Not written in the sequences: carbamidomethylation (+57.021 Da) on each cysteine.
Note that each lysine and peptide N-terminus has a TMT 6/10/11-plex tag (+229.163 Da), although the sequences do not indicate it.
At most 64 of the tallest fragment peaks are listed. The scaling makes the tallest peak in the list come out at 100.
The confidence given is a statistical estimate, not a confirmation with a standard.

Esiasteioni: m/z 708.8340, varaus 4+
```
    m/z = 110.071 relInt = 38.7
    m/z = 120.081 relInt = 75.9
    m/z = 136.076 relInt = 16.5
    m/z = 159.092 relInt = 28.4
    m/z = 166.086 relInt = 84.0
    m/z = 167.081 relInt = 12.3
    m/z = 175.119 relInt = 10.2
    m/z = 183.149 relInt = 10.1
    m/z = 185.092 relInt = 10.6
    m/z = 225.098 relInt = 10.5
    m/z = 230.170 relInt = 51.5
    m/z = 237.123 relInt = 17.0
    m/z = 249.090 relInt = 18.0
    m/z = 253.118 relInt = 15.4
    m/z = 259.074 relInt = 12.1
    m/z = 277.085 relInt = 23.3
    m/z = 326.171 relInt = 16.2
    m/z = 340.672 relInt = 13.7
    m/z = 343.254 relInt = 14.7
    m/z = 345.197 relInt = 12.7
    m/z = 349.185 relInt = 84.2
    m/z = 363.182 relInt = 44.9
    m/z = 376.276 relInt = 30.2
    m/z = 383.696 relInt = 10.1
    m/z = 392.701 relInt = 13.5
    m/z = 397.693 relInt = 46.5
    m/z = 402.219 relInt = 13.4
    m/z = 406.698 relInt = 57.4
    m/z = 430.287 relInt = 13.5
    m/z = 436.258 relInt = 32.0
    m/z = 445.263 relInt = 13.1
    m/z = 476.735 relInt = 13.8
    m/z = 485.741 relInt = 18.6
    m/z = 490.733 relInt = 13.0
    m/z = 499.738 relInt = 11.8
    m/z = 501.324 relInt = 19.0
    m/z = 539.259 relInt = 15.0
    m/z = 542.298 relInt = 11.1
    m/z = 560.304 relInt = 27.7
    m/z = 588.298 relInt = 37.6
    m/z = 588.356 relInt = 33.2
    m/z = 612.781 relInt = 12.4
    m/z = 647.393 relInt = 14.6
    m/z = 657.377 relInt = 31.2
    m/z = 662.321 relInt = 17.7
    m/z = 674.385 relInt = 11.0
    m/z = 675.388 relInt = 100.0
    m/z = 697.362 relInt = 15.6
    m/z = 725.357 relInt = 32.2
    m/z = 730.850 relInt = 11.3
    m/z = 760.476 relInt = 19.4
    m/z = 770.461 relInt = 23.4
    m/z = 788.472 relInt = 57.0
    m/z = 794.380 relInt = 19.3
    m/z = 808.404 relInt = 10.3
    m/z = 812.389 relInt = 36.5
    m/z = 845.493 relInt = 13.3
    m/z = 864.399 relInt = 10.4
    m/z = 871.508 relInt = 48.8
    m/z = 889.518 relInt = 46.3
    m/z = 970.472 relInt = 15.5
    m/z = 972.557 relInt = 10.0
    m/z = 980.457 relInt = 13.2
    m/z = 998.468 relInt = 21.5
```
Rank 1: DGWHSWPIDHQWSHGPSAVDAAF 0.90
PTMs: only the fixed ones
Elemental formula: C128[13C]4H175N34[15N]O36
Matched intensity: 49%
Cleavages seen: 10 of 22
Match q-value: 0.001
Observed mass: 2831.307 Da
Termini: one end was not made by the enzyme
Order not fixed by the main ion series: P7-D9, Q11-A21
Fragment assignments:
166.086	y1
237.123	y2
345.197	b1
402.219	b2
588.298	b3
725.357	b4
363.182	b4(2+)
812.389	b5
406.698	b5(2+)
998.468	b6
499.738	b6(2+)
662.321	b9(2+)
730.850	b10(2+)
794.380	b5-H2O
397.693	b5-H2O(2+)
980.457	b6-H2O
490.733	b6-H2O(2+)
539.259	b7-H2O(2+)
560.304	a3
697.362	a4
970.472	a6
167.081	int(PS-H2O)
185.092	int(PS)
225.098	int(HS)
326.171	int(PID)
110.071	imm(H)
120.081	imm(F)
159.092	imm(W)
230.170	cleaved tag

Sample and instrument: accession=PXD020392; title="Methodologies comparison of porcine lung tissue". The sample derives from Sus scrofa domesticus. The sample: material: lung tissue; tmt mix: control and hydrogen sulfide inhalation lung samples; fraction: fraction 4. Cleaved with trypsin. Recorded with HCD fragmentation (instrument: Orbitrap Fusion Lumos).